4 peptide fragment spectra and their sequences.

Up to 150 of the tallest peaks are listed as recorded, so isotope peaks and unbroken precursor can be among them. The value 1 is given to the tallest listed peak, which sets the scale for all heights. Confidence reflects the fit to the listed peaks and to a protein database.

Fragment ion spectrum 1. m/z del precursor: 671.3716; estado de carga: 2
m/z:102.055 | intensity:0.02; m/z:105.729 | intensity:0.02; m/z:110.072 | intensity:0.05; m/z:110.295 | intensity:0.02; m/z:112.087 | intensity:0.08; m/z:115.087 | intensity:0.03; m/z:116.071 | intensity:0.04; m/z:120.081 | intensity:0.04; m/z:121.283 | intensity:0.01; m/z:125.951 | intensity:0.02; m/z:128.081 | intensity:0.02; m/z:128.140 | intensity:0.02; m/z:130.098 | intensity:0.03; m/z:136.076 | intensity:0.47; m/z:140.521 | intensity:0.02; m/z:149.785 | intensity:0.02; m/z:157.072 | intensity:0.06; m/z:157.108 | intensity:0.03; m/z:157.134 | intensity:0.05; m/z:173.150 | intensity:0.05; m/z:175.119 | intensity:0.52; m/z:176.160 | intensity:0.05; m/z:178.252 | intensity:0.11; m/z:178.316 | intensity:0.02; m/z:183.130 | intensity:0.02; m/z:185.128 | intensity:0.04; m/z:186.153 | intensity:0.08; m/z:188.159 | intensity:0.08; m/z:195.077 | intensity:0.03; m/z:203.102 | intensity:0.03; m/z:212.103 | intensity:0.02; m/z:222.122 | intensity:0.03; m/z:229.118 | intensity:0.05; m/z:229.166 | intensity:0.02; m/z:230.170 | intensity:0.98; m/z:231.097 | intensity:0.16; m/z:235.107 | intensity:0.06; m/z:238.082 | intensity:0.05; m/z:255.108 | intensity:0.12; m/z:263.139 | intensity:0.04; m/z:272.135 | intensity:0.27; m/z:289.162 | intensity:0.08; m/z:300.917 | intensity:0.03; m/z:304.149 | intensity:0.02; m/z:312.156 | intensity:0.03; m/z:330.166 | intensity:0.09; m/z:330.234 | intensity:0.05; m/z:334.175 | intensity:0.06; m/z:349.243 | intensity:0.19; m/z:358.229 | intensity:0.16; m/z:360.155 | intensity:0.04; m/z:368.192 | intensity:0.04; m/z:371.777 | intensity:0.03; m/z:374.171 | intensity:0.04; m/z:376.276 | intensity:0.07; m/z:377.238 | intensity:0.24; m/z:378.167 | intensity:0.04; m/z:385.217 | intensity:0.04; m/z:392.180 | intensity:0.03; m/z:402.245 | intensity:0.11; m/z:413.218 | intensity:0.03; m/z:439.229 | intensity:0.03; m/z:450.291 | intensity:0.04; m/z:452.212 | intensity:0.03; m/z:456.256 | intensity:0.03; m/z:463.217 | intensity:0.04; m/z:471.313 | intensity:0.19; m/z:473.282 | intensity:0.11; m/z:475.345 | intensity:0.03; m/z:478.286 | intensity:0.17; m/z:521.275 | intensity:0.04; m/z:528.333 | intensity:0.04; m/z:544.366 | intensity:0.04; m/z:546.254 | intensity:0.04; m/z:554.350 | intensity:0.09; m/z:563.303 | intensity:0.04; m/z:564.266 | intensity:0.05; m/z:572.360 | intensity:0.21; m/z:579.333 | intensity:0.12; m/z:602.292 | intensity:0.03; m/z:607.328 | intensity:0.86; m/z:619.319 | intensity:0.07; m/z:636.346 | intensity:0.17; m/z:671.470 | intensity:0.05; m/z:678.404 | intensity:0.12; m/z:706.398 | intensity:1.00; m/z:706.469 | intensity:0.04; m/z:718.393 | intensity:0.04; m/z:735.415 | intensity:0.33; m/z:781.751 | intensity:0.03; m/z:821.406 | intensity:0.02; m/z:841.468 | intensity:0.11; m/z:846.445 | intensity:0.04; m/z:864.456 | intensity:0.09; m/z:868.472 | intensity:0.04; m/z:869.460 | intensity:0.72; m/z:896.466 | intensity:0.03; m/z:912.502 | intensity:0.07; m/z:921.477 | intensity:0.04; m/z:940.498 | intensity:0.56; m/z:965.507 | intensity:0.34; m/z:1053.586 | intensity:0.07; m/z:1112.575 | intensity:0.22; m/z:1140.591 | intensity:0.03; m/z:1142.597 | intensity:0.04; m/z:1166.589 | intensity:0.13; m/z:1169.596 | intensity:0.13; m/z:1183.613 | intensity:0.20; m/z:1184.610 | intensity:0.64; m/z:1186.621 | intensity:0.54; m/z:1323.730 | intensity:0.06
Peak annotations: 175.119 (y1) | 289.162 (y2) | 402.245 (y3) | 473.282 (y4) | 636.346 (y5) | 735.415 (y6) | 864.456 (y7) | 965.507 (y8) | 377.238 (b1) | 478.286 (b2) | 607.328 (b3) | 706.398 (b4) | 869.460 (b5) | 940.498 (b6) | 1053.586 (b7) | 157.108 (y1-H2O) | 272.135 (y2-NH3) | 385.217 (y3-NH3) | 456.256 (y4-NH3) | 619.319 (y5-NH3) | 718.393 (y6-NH3) | 846.445 (y7-H2O) | 349.243 (a1) | 450.291 (a2) | 579.333 (a3) | 678.404 (a4) | 841.468 (a5) | 912.502 (a6) | 157.134 (AI-CO internal) | 185.128 (AI internal) | 203.102 (TE-CO internal) | 229.118 (EV internal) | 231.097 (TE internal) | 235.107 (YA internal) | 263.139 (VY internal) | 312.156 (TEV-H2O internal) | 330.166 (TEV internal) | 334.175 (VYA internal) | 374.171 (EVY-H2O internal) | 392.180 (EVY internal) | 463.217 (EVYA internal) | 102.055 (E immonium) | 112.087 (R-NH3 immonium) | 120.081 (F immonium) | 136.076 (Y immonium) | 230.170 (intact tag) | 128.140 (reporter)
Suggested sequence: (+229.16)-FTEVYAINR
Assignment confidence: almost certain
Lower-ranked matches: none

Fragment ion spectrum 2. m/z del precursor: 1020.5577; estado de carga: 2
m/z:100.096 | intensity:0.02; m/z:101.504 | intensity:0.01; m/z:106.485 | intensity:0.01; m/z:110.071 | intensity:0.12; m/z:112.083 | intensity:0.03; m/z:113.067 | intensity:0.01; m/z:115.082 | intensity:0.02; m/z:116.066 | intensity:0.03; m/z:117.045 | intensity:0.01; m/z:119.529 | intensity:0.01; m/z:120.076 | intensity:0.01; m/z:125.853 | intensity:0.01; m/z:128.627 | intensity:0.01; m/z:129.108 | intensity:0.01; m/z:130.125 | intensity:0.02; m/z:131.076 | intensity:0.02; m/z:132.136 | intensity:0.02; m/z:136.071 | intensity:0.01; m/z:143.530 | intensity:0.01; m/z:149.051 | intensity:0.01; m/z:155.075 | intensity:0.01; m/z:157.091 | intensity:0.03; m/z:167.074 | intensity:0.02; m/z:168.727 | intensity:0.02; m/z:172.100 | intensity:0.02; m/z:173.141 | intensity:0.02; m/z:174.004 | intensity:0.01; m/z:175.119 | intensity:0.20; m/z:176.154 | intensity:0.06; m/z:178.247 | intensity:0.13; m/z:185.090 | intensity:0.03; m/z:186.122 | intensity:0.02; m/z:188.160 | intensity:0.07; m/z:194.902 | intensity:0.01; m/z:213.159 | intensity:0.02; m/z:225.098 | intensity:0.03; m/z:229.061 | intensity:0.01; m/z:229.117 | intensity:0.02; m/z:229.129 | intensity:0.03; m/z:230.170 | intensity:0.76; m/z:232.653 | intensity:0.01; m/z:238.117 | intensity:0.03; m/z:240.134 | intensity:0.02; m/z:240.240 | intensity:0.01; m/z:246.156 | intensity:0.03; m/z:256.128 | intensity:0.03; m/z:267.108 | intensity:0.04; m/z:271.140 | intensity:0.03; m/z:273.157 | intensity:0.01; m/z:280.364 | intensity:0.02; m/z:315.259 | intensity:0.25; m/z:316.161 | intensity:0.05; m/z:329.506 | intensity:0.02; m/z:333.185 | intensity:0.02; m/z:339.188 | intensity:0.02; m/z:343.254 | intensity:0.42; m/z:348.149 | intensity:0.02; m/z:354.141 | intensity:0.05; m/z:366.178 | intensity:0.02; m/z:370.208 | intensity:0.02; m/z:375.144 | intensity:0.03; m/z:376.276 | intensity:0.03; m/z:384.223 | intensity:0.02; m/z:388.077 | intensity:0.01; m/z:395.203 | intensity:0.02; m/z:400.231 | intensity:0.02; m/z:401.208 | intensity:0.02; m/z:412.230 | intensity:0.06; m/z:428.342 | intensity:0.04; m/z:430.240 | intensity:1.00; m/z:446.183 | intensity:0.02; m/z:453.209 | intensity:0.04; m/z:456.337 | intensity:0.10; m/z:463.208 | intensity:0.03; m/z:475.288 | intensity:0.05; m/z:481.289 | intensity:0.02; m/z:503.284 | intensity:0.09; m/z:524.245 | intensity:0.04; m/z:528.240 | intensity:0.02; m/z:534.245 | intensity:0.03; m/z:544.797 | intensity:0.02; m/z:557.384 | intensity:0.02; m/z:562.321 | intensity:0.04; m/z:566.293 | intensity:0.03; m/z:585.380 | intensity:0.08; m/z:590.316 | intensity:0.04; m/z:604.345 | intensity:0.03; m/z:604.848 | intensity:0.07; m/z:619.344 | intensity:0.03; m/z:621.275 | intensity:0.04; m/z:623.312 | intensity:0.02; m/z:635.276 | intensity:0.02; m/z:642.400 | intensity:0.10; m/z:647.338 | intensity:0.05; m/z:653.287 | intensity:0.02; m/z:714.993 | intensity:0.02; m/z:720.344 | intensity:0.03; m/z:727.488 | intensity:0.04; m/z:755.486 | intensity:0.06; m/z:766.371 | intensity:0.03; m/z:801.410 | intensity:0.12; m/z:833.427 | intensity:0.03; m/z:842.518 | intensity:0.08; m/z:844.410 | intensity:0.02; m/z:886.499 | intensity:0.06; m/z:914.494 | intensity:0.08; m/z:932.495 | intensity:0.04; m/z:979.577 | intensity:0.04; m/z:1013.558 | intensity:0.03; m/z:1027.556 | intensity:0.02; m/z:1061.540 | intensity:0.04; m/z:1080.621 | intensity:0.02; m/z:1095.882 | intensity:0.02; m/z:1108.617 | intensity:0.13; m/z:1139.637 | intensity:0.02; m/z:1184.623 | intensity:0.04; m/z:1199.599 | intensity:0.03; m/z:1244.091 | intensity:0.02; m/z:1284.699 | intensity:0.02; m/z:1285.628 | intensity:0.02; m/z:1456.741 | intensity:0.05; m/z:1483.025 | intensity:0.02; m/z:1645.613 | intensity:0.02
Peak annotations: 175.119 (y1) | 463.208 (y4) | 534.245 (y5) | 621.275 (y6) | 720.344 (y7) | 833.427 (y8) | 932.495 (y9) | 1061.540 (y10) | 1285.628 (y12) | 343.254 (b1) | 456.337 (b2) | 585.380 (b3) | 642.400 (b4) | 755.486 (b5) | 842.518 (b6) | 979.577 (b7) | 1108.617 (b8) | 604.345 (b9++) | 375.144 (y3-NH3) | 446.183 (y4-NH3) | 914.494 (y9-H2O) | 315.259 (a1) | 428.342 (a2) | 557.384 (a3) | 727.488 (a5) | 1080.621 (a8) | 354.141 (SHE internal) | 366.178 (HEV internal) | 395.203 (GLSH internal) | 453.209 (SHEV internal) | 110.071 (H immonium) | 230.170 (intact tag)
Suggested sequence: (+229.16)-LIEGLSHEVIVSAAC(+57.02)GR
Assignment confidence: almost certain
Lower-ranked matches: none

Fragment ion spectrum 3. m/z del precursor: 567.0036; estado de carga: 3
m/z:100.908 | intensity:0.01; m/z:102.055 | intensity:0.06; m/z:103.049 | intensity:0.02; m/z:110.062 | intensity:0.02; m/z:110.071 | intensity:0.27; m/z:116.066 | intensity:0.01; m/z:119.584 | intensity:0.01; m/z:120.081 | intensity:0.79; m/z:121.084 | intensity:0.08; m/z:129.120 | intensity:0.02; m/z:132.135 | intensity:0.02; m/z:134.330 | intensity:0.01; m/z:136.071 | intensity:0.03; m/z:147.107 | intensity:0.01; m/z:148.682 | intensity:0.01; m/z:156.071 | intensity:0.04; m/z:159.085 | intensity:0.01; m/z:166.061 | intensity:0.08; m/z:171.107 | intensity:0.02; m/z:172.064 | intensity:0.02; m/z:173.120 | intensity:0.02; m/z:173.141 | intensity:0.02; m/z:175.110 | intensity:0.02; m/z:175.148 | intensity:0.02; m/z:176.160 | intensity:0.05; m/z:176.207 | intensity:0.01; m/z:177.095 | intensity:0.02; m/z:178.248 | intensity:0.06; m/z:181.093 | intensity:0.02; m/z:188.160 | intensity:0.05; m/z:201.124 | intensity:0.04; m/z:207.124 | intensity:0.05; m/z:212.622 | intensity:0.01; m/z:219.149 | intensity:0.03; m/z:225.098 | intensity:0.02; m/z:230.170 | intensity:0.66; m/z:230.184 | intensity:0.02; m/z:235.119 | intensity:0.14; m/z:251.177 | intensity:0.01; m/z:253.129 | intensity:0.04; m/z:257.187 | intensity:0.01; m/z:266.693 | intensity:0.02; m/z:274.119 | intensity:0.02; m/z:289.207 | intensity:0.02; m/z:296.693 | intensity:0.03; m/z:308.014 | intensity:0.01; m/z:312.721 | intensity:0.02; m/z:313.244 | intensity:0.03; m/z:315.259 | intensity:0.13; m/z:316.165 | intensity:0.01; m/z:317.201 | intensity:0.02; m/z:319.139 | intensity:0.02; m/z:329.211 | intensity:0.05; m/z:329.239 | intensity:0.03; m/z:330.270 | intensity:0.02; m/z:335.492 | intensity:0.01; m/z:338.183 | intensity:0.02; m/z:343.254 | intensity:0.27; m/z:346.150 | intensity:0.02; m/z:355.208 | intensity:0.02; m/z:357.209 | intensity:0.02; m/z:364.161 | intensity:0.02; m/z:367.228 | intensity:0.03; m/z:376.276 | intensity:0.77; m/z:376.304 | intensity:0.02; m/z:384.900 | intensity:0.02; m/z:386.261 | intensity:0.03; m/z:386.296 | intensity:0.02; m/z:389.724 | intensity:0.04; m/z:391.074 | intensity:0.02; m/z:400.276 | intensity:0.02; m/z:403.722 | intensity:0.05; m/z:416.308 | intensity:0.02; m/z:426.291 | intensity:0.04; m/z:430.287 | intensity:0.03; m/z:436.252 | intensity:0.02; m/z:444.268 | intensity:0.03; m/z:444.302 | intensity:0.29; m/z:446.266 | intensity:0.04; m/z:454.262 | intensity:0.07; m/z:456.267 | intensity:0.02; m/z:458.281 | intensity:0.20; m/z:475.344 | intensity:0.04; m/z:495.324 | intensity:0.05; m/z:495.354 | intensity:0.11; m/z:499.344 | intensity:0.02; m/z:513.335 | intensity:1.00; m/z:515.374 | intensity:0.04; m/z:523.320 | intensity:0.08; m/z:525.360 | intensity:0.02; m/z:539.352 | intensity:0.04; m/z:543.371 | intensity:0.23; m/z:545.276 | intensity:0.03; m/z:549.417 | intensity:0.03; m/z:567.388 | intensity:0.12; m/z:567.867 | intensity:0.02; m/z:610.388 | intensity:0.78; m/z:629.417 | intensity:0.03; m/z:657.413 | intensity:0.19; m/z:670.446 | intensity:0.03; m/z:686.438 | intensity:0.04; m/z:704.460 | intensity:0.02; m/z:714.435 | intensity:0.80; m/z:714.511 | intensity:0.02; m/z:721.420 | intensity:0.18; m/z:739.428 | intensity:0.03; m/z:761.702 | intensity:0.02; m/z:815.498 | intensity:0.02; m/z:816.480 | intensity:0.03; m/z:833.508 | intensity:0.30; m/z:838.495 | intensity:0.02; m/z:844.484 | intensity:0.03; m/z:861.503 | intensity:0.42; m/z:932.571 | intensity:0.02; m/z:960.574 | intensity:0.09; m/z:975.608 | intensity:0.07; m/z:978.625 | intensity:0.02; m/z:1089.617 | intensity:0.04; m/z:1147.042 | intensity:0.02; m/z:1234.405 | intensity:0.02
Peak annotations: 376.276 (y1) | 513.335 (y2) | 610.388 (y3) | 739.428 (y4) | 838.495 (y5) | 343.254 (b1) | 444.302 (b2) | 543.371 (b3) | 657.413 (b4) | 714.435 (b5) | 861.503 (b6) | 960.574 (b7) | 1089.617 (b8) | 495.324 (y2-H2O) | 721.420 (y4-H2O) | 426.291 (b2-H2O) | 525.360 (b3-H2O) | 844.484 (b6-NH3) | 315.259 (a1) | 416.308 (a2) | 515.374 (a3) | 629.417 (a4) | 686.438 (a5) | 833.508 (a6) | 932.571 (a7) | 201.124 (TV internal) | 207.124 (PH-CO internal) | 235.119 (PH internal) | 319.139 (NGF internal) | 346.150 (EPH-H2O internal) | 364.161 (EPH internal) | 102.055 (E immonium) | 110.071 (H immonium) | 120.081 (F immonium) | 230.170 (intact tag) | 121.084 (F immonium isotope)
Suggested sequence: (+229.16)-LTVNGFVEPHK(+229.16)
Assignment confidence: almost certain
Lower-ranked matches: none

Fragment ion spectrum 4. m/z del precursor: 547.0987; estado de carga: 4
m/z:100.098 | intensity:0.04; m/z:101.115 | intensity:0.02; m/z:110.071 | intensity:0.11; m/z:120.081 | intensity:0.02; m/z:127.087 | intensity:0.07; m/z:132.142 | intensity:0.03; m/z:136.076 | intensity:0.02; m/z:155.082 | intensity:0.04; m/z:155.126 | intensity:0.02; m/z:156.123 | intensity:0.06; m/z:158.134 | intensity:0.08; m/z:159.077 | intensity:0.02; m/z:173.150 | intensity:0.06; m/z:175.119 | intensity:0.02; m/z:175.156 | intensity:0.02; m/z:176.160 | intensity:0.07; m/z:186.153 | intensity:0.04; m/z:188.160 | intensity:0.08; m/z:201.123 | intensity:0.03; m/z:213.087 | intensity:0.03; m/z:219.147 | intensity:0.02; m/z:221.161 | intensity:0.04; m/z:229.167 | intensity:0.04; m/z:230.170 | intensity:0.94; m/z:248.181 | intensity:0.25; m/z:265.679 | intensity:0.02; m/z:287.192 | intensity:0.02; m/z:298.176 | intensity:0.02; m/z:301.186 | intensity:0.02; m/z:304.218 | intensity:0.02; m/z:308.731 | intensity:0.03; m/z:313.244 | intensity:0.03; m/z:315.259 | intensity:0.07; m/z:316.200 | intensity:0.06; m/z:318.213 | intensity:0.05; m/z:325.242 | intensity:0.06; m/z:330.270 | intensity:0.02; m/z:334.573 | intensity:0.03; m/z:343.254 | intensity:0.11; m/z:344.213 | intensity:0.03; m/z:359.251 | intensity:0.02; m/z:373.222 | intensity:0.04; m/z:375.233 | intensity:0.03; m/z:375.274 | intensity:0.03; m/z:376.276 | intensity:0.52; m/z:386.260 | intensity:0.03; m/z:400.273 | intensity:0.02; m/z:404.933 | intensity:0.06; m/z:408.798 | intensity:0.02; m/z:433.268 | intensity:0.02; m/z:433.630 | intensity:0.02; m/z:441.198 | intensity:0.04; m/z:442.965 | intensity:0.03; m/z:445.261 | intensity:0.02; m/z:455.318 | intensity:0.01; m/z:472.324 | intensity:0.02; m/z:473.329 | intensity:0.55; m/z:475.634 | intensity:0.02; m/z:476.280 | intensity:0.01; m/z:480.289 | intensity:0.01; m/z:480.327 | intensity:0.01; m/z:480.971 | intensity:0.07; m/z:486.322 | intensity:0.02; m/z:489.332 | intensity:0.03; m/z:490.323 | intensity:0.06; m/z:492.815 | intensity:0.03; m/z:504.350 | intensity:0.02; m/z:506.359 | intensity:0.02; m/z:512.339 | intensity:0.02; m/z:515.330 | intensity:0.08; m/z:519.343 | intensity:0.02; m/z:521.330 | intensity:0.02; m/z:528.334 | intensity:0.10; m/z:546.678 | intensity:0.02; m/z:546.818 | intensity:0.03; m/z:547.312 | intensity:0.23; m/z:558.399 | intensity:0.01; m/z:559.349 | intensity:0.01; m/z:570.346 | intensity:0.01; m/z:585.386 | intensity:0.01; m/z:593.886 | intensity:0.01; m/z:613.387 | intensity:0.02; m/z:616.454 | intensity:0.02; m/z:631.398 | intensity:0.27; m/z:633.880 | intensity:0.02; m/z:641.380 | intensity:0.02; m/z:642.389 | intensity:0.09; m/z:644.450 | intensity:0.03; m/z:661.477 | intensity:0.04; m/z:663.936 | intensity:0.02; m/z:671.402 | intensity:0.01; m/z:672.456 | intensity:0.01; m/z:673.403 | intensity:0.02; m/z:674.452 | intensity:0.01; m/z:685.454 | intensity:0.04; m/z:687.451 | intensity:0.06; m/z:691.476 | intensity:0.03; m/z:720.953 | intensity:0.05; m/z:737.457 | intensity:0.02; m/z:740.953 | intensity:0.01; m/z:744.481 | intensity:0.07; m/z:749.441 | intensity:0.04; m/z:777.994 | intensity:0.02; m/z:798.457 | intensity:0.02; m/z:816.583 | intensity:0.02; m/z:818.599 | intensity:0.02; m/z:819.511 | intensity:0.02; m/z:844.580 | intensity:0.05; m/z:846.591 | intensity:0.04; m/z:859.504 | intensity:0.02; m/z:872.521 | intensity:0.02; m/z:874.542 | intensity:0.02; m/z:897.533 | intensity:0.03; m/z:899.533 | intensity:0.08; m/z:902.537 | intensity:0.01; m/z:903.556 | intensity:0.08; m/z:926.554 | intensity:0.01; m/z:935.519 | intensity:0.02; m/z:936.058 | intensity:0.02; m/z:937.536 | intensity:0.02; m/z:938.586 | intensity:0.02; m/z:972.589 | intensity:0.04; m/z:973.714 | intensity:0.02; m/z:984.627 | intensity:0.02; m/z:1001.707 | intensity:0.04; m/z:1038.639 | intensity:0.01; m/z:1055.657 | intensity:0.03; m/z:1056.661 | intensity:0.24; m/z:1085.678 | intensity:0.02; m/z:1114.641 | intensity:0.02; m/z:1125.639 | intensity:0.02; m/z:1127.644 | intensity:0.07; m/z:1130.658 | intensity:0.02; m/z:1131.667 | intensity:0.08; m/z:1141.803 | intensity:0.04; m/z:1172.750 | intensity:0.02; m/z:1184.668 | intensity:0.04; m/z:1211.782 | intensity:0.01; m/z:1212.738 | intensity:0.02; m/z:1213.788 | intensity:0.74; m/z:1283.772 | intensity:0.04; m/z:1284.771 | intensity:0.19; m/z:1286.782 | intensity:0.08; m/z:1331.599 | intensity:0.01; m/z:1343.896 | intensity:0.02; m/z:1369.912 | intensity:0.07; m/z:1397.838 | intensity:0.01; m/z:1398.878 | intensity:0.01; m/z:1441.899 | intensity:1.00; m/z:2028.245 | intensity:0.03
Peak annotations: 376.276 (y1) | 473.329 (y2) | 265.679 (y3++) | 631.398 (y4) | 316.200 (y4++) | 744.481 (y5) | 859.504 (y6) | 972.589 (y7) | 1184.668 (y9) | 287.192 (b1) | 644.450 (b2) | 1001.707 (b3) | 334.573 (b3+++) | 1213.788 (b5) | 663.936 (b6++) | 442.965 (b6+++) | 1441.899 (b7) | 777.994 (b8++) | 359.251 (y1-NH3) | 455.318 (y2-H2O) | 512.339 (y3-H2O) | 613.387 (y4-H2O) | 819.511 (b9-H2O++) | 616.454 (a2) | 973.714 (a3) | 127.087 (GP-CO internal) | 155.082 (GP internal) | 159.077 (TG internal) | 213.087 (PD internal) | 441.198 (PDID internal) | 570.346 (K(+229.16)PD internal) | 230.170 (intact tag)
Suggested sequence: (+229.16)-GK(+229.16)K(+229.16)PDIDITGPK(+229.16)
Assignment confidence: almost certain
Lower-ranked matches: none

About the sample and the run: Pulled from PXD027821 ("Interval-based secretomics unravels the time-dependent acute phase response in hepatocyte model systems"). Organism of origin: Homo sapiens. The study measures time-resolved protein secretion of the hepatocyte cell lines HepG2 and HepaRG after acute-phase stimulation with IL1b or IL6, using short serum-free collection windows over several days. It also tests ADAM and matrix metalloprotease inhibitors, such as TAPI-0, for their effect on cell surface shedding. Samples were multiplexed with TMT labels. The digestion used trypsin. MS/MS acquired on Q Exactive.